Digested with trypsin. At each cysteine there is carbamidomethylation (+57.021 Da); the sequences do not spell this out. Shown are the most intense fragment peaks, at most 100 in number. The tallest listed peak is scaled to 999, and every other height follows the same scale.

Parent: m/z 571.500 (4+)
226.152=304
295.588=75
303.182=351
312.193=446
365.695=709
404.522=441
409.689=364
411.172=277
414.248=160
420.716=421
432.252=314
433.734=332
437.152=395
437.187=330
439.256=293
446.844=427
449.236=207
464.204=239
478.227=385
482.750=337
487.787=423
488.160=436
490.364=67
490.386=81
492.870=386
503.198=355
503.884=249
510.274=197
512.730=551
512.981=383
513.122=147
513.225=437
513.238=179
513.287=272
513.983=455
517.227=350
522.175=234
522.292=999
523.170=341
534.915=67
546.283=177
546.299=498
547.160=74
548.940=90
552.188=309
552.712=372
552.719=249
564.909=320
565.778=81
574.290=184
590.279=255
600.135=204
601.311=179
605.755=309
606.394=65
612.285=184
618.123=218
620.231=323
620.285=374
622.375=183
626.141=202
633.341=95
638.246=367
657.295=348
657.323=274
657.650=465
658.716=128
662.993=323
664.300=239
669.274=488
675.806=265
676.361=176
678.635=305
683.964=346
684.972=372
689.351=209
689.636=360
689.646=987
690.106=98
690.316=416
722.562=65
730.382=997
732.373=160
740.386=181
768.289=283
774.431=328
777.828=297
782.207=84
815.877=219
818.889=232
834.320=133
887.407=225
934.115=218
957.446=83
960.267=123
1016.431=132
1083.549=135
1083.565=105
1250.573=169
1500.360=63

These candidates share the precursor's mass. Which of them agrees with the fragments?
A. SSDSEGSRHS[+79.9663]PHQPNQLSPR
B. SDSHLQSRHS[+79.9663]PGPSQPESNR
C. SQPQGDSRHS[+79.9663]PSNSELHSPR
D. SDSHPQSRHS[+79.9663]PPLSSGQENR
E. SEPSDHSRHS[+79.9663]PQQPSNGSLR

Candidate E. Totals of matched b and y ions: 0 for A, 0 for B, 0 for C, 1 for D and 11 for E.

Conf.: 85%
Identified fragments: 365.70 (y7^2), 414.25 (y4-H2O), 420.72 (y8-H2O^2), 432.25 (y4), 517.23 (b9^2), 546.30 (y5), 633.34 (y6), 657.30 (y17^3), 664.30 (b12-H3PO4^2), 689.65 (y18^3), 730.38 (y7), 815.88 (y14^2), 1016.43 (b9-NH3), 1083.55 (y10), 1250.57 (y11)